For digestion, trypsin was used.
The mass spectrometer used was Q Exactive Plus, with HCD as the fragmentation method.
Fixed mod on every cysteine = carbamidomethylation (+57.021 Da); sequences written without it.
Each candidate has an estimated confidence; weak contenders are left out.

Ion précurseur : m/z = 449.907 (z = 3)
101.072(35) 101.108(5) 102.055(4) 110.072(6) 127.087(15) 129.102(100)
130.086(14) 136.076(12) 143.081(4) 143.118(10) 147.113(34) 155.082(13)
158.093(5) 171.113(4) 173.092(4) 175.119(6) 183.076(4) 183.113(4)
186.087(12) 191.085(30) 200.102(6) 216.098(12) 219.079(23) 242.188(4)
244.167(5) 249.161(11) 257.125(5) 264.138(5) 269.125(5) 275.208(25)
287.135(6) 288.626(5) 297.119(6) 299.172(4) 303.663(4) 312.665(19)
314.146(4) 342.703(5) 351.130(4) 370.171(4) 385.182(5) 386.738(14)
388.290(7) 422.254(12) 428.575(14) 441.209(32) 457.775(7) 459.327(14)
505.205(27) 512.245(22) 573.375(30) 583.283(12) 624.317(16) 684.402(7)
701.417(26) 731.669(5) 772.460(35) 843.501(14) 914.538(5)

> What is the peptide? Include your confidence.
M(+15.99)ATNAAAQNAIKK
Certainty: very strong

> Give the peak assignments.
101.072 [imm(Q)]; 101.108 [imm(K)]; 129.102 [y1-18]; 130.086 [y1-17]; 143.081 [int(AA)]; 147.113 [y1]; 155.082 [b2-64]; 158.093 [int(NA-28)]; 173.092 [int(AT)]; 186.087 [int(NA)]; 191.085 [a2]; 200.102 [int(AQ)]; 216.098 [int(TN)]; 219.079 [b2]; 257.125 [int(NAA)]; 269.125 [int(ATN-18)]; 275.208 [y2]; 287.135 [int(ATN)]; 299.172 [int(NAI)]; 314.146 [int(AQN)]; 342.703 [y6-17^2+]; 370.171 [b4-64]; 385.182 [int(AAQN)]; 386.738 [y7^2+]; 388.290 [y3]; 422.254 [y8^2+]; 428.575 [precursor-64^3+]; 441.209 [b5-64]; 457.775 [y9^2+]; 459.327 [y4]; 505.205 [b5]; 512.245 [b6-64]; 573.375 [y5]; 583.283 [b7-64]; 684.402 [y6-17]; 701.417 [y6]; 772.460 [y7]; 843.501 [y8]; 914.538 [y9]

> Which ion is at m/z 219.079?
You are looking at b2 at m/z 219.079, which corresponds to the first 2 residues (MA), charge 1+.